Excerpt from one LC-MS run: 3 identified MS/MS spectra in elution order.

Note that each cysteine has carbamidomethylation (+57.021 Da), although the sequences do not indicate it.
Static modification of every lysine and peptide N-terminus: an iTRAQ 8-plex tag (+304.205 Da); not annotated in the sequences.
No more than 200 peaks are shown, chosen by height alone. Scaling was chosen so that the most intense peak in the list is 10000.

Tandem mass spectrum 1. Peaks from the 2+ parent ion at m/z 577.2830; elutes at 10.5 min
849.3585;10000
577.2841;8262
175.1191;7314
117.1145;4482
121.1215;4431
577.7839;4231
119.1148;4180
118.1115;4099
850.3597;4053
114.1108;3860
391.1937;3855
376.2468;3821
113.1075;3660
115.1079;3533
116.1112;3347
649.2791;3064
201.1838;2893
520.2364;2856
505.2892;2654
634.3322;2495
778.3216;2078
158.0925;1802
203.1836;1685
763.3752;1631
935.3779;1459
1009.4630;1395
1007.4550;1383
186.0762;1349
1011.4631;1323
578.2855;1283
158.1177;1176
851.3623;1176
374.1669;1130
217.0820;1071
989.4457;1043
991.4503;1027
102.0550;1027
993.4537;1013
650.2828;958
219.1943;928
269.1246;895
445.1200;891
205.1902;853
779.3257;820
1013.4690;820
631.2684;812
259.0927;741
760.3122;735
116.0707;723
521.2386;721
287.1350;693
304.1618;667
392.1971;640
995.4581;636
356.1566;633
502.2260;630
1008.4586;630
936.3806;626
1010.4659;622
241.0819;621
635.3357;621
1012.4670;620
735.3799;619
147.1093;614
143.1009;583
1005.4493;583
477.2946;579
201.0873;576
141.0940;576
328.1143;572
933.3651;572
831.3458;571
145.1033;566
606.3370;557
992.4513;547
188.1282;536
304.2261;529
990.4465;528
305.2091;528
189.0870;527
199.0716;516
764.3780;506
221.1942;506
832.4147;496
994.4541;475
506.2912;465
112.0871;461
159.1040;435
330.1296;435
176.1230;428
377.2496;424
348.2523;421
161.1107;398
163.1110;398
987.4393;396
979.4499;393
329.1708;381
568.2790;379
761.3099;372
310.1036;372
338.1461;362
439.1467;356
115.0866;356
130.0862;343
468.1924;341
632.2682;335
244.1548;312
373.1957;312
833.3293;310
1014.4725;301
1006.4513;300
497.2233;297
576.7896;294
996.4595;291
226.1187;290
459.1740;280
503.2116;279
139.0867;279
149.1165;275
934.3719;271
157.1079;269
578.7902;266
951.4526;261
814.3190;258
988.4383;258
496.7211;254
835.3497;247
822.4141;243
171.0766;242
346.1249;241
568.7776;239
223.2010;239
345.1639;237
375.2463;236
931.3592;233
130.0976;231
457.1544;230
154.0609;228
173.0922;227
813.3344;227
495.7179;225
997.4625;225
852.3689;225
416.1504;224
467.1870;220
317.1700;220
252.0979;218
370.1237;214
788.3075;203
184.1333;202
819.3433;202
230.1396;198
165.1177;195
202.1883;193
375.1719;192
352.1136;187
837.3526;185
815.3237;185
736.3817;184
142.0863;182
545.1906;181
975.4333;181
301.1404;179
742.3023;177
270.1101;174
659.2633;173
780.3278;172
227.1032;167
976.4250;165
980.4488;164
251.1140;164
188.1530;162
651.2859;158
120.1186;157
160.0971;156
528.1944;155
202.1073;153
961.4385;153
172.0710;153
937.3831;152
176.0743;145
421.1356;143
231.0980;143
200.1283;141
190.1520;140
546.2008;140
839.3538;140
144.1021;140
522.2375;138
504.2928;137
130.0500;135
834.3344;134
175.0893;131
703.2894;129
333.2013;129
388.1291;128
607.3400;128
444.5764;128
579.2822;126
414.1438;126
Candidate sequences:
  AEEESER | 0.99
Peak identities: 175.12 y1, 304.16 y2, 391.19 y3, 520.24 y4, 649.28 y5, 778.32 y6, 376.25 b1, 505.29 b2, 634.33 b3, 763.38 b4, 979.45 b6, 157.11 y1-H2O, 158.09 y1-NH3, 287.14 y2-NH3, 374.17 y3-NH3, 502.23 y4-H2O, 503.21 y4-NH3, 631.27 y5-H2O, 760.31 y6-H2O, 961.44 b6-H2O, 348.25 a1, 477.29 a2, 606.34 a3, 735.38 a4, 951.45 a6, 568.28 p-H2O++, 577.28 p++, 189.09 int(ES-CO), 199.07 int(ES-H2O), 217.08 int(ES), 231.10 int(EE-CO), 241.08 int(EE-H2O), 259.09 int(EE), 328.11 int(EES-H2O), 346.12 int(EES), 370.12 int(EEE-H2O), 388.13 int(EEE), 102.06 Imm-E, 112.09 Imm-R-NH3, 305.21 tag ion, 113.11 reporter ion, 114.11 reporter ion, 115.11 reporter ion, 116.11 reporter ion, 117.11 reporter ion, 118.11 reporter ion, 119.11 reporter ion, 120.12 reporter ion, 121.12 reporter ion, 176.12 y1 isotope, 375.17 y3-NH3 isotope, 377.25 b1 isotope, 392.20 y3 isotope, 506.29 b2 isotope, 521.24 y4 isotope, 522.24 y4 2nd isotope, 568.78 p-H2O++ isotope, 577.78 p++ isotope, 578.29 p++ 2nd isotope, 578.79 p++ 3rd isotope, 607.34 a3 isotope, 632.27 y5-H2O isotope, 635.34 b3 isotope, 650.28 y5 isotope, 651.29 y5 2nd isotope, 736.38 a4 isotope, 761.31 y6-H2O isotope, 764.38 b4 isotope, 779.33 y6 isotope, 780.33 y6 2nd isotope, 980.45 b6 isotope

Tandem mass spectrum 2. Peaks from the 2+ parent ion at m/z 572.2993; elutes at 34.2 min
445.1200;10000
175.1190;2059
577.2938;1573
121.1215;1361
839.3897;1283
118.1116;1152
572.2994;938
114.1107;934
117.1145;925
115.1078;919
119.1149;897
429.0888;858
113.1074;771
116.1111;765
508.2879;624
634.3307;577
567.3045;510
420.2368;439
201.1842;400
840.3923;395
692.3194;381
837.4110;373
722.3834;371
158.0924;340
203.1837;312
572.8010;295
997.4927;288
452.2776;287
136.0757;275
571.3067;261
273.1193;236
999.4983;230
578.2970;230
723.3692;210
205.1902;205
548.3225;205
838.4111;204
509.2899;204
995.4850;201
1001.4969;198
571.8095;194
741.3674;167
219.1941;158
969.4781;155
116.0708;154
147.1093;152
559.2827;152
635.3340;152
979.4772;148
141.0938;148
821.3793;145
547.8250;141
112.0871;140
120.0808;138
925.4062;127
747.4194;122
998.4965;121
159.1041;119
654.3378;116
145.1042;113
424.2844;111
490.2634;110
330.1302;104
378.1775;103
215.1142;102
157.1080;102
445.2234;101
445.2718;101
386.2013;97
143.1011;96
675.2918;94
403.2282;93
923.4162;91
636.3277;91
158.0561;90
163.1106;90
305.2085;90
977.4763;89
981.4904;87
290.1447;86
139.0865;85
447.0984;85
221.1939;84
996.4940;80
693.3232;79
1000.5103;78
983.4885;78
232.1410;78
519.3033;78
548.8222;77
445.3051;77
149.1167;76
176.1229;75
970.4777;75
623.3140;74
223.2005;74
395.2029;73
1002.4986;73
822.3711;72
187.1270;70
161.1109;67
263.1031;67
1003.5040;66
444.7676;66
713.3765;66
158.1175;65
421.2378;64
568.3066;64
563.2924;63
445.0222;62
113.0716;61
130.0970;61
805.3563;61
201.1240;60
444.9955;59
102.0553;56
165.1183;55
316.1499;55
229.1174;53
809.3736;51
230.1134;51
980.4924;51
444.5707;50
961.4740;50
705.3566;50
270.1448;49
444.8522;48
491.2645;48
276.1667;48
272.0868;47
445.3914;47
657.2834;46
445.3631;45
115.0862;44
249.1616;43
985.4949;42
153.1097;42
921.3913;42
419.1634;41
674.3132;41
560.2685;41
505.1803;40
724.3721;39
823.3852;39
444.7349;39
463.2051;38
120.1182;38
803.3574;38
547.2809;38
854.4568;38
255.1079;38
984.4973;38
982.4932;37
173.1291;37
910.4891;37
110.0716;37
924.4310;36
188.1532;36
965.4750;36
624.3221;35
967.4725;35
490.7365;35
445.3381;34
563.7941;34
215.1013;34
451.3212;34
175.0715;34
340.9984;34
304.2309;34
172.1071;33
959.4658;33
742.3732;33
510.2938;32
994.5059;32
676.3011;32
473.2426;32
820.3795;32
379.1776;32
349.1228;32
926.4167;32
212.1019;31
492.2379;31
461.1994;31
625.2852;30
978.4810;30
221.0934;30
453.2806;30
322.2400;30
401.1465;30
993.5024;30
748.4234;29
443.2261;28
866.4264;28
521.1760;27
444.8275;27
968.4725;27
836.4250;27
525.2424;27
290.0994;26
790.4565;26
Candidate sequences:
  FDSSLDR | 0.99
Peak identities: 175.12 y1, 290.14 y2, 403.23 y3, 490.26 y4, 577.29 y5, 692.32 y6, 452.28 b1, 567.30 b2, 654.34 b3, 741.37 b4, 854.46 b5, 969.48 b6, 157.11 y1-H2O, 158.09 y1-NH3, 273.12 y2-NH3, 386.20 y3-NH3, 473.24 y4-NH3, 559.28 y5-H2O, 560.27 y5-NH3, 674.31 y6-H2O, 675.29 y6-NH3, 636.33 b3-H2O, 723.37 b4-H2O, 424.28 a1, 713.38 a4, 563.29 p-H2O++, 572.30 p++, 272.09 int(DSS-H2O), 290.10 int(DSS), 316.15 int(SLD), 112.09 Imm-R-NH3, 305.21 tag ion, 113.11 reporter ion, 114.11 reporter ion, 115.11 reporter ion, 116.11 reporter ion, 117.11 reporter ion, 118.11 reporter ion, 119.11 reporter ion, 120.12 reporter ion, 121.12 reporter ion, 176.12 y1 isotope, 453.28 b1 isotope, 491.26 y4 isotope, 563.79 p-H2O++ isotope, 568.31 b2 isotope, 572.80 p++ isotope, 578.30 y5 isotope, 676.30 y6-NH3 isotope, 693.32 y6 isotope, 724.37 b4-H2O isotope, 742.37 b4 isotope, 970.48 b6 isotope

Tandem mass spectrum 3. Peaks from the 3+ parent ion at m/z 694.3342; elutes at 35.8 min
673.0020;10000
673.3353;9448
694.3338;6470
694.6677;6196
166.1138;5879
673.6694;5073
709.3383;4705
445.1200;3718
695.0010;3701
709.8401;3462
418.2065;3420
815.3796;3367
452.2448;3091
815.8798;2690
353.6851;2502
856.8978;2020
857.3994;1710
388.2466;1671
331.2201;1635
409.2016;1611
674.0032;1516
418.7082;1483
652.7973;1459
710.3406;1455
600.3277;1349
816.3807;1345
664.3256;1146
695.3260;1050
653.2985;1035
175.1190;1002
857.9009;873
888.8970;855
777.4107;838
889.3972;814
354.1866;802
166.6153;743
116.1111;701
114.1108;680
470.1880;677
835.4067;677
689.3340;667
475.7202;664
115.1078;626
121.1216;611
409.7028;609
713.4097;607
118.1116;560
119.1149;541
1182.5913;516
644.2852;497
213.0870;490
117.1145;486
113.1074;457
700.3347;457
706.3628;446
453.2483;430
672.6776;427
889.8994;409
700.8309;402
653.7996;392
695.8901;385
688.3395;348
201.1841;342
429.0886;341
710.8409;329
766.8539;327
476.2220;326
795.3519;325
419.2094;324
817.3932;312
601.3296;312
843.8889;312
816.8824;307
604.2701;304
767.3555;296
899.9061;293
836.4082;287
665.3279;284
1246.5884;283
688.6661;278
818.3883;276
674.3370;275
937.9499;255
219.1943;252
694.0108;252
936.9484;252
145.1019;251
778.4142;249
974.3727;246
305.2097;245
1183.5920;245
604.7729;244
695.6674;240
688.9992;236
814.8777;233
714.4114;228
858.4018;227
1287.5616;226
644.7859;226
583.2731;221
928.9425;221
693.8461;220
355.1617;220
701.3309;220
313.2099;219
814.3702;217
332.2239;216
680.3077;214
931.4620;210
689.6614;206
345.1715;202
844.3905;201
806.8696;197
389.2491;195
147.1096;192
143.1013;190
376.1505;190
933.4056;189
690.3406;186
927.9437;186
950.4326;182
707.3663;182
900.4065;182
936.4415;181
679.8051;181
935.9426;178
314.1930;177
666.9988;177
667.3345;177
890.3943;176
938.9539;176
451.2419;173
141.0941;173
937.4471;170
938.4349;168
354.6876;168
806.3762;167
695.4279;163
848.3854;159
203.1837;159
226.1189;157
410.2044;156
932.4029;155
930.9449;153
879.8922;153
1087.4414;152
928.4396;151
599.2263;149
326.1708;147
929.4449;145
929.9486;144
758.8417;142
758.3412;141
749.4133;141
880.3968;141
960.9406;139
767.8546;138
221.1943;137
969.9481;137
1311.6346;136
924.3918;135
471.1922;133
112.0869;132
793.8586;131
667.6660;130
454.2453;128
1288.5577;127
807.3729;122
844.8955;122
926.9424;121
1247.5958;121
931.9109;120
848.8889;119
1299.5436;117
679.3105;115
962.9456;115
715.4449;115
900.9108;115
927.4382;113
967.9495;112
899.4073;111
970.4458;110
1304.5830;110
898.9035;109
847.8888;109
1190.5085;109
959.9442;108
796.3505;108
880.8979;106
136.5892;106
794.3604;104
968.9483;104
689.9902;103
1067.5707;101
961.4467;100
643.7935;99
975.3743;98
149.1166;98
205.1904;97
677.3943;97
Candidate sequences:
  M(ox)PDLPGAEDEPYDRR | 0.99
Peak identities: 175.12 y1, 331.22 y2, 166.11 y2++, 706.36 y5, 353.69 y5++, 835.41 y6, 418.21 y6++, 950.43 y7, 475.72 y7++, 604.27 y10++, 1304.58 y11, 652.80 y11++, 709.34 y12++, 766.85 y13++, 815.38 y14++, 452.24 b1, 664.33 b3, 777.41 b4, 1246.59 b9, 313.21 y2-H2O, 314.19 y2-NH3, 689.33 y5-NH3, 345.17 y5-NH3++, 409.20 y6-H2O++, 933.41 y7-NH3, 1190.51 y10-NH3, 1287.56 y11-NH3, 643.79 y11-H2O++, 644.29 y11-NH3++, 700.33 y12-H2O++, 758.34 y13-NH3++, 806.38 y14-H2O++, 806.87 y14-NH3++, 600.33 b3-CH4SO, 713.41 b4-CH4SO, 1067.57 b8-CH4SO, 1182.59 b9-CH4SO, 1311.63 b10-CH4SO, 749.41 a4, 673.00 p-CH4SO+++, 694.33 p+++, 213.09 int(PD), 226.12 int(PGA), 326.17 int(PDL), 355.16 int(PGAE), 376.15 int(PYD), 470.19 int(PGAED), 599.23 int(PGAEDE), 112.09 Imm-R-NH3, 305.21 tag ion, 113.11 reporter ion, 114.11 reporter ion, 115.11 reporter ion, 116.11 reporter ion, 117.11 reporter ion, 118.11 reporter ion, 119.11 reporter ion, 121.12 reporter ion, 166.62 y2++ isotope, 332.22 y2 isotope, 354.19 y5++ isotope, 354.69 y5++ 2nd isotope, 409.70 y6-H2O++ isotope, 410.20 y6-H2O++ 2nd isotope, 418.71 y6++ isotope, 419.21 y6++ 2nd isotope, 453.25 b1 isotope, 454.25 b1 2nd isotope, 471.19 int(PGAED) isotope, 476.22 y7++ isotope, 601.33 b3-CH4SO isotope, 604.77 y10++ isotope, 644.79 y11-NH3++ isotope, 653.30 y11++ isotope, 653.80 y11++ 2nd isotope, 665.33 b3 isotope, 673.34 p-CH4SO+++ isotope, 673.67 p-CH4SO+++ 2nd isotope, 674.00 p-CH4SO+++ 3rd isotope, 690.34 y5-NH3 isotope, 694.67 p+++ isotope, 695.00 p+++ 2nd isotope, 695.33 p+++ 3rd isotope, 700.83 y12-H2O++ isotope, 701.33 y12-H2O++ 2nd isotope, 707.37 y5 isotope, 709.84 y12++ isotope, 710.34 y12++ 2nd isotope, 710.84 y12++ 3rd isotope, 714.41 b4-CH4SO isotope, 758.84 y13-NH3++ isotope, 767.36 y13++ isotope, 767.85 y13++ 2nd isotope, 778.41 b4 isotope, 807.37 y14-NH3++ isotope, 815.88 y14++ isotope, 816.38 y14++ 2nd isotope, 816.88 y14++ 3rd isotope, 836.41 y6 isotope, 1183.59 b9-CH4SO isotope, 1247.60 b9 isotope, 1288.56 y11-NH3 isotope

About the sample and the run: Origin (species): Rattus rattus. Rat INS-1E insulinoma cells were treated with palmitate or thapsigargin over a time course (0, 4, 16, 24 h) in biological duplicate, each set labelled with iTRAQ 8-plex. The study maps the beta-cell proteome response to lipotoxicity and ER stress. Sample details: material: INS-1E insulinoma cells; strain: INS-1E. Protease for the digest: trypsin. Peptides were fragmented with HCD and the spectra were recorded on LTQ Orbitrap Velos.